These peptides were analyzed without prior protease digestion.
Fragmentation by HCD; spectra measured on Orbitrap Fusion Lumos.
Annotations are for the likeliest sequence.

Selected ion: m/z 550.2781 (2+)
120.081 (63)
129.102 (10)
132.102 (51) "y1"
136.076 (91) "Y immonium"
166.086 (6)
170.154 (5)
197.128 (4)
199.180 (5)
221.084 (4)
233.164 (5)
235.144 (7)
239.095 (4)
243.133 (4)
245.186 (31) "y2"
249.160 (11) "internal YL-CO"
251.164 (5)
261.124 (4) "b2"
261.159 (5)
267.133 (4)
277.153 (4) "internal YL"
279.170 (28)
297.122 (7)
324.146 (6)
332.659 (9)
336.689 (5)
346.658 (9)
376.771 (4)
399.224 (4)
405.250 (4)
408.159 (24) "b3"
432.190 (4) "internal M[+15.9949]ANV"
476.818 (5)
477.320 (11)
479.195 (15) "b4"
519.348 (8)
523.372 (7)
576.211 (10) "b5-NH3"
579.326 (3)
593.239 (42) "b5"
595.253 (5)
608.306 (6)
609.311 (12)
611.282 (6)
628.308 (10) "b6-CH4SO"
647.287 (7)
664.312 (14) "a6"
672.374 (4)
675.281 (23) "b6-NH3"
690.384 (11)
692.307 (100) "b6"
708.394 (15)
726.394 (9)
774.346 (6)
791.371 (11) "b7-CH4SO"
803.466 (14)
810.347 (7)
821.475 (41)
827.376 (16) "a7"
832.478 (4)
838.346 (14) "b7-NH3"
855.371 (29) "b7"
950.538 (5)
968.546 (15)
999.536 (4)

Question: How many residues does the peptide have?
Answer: Residue count: 9.

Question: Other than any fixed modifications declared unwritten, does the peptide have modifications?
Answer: Yes. Modification(s): oxidation on M3.

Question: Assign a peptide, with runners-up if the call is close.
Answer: PYM[+15.9949]ANVYLI - 99%
Looks chimeric with: KYITTTLFL/2 at m/z 550.32, with 279.17 is y2; 405.25 is b3; 708.39 is b6; 821.48 is b7; 968.55 is b8